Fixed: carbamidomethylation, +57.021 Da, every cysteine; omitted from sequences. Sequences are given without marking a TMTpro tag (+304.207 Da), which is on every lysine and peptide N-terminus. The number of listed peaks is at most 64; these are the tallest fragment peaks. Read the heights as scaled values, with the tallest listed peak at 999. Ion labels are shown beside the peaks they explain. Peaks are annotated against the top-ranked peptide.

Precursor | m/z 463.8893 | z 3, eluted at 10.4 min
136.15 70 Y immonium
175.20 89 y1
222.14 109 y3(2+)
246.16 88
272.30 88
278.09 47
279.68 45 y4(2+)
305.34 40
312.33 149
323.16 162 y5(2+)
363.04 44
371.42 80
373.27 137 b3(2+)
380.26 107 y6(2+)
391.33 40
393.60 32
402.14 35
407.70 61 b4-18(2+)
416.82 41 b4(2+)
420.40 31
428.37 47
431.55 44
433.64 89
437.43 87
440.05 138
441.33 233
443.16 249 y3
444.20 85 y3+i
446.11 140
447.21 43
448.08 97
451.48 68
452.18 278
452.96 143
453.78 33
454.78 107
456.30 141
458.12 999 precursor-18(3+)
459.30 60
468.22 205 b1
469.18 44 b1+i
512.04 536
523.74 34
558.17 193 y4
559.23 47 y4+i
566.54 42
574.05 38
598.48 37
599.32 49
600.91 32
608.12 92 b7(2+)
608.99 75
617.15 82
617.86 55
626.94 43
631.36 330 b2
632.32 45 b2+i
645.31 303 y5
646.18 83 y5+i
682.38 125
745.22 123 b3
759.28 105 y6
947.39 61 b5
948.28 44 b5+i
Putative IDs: {"YYNSDMHR": "99%"}
Mods: only the fixed ones
Calculated monoisotopic mass: 1388.6468 Da
Precursor mass error: -0.5 ppm
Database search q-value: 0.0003
Protein's organism: Mus musculus
Neutral mass: 1388.646 Da

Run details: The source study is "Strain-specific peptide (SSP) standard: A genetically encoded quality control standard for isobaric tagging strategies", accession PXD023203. Origin (species): Mus musculus. The sample was digested using trypsin. These are CID spectra acquired on Orbitrap Eclipse. Fragment tolerance: 0.5 m/z.